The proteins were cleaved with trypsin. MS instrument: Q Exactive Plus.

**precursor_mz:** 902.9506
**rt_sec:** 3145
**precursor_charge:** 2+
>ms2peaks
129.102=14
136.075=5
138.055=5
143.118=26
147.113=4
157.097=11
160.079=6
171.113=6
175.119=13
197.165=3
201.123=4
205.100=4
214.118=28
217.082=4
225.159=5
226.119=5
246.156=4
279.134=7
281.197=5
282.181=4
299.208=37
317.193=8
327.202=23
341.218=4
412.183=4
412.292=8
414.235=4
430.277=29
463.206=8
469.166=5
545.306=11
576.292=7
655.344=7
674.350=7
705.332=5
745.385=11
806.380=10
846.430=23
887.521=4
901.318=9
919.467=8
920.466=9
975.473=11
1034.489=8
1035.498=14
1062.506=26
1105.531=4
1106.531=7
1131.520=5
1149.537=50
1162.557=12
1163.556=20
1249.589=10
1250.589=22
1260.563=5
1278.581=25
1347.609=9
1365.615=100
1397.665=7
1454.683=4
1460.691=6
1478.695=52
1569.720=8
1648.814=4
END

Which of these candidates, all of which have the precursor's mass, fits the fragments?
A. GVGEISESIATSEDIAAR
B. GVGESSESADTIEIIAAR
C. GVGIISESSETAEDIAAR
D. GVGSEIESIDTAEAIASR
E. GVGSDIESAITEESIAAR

Which one? C, GVGIISESSETAEDIAAR. The b and y ion matches total 9 for A, 7 for B, 18 for C, 4 for D and 7 for E.

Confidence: firm
Interpreted peaks:
129.10  a2
143.12  int(GI-28)
157.10  b2
171.11  int(GI)
175.12  y1
201.12  int(IS)
214.12  b3
217.08  int(SE)
246.16  y2
299.21  a4
317.19  y3
327.20  b4
430.28  y4
545.31  y5
674.35  y6
745.39  y7
846.43  y8
975.47  y9
1062.51  y10
1131.52  y11-18
1149.54  y11
1260.56  y12-18
1278.58  y12
1347.61  y13-18
1365.62  y13
1460.69  y14-18
1478.70  y14
1648.81  y16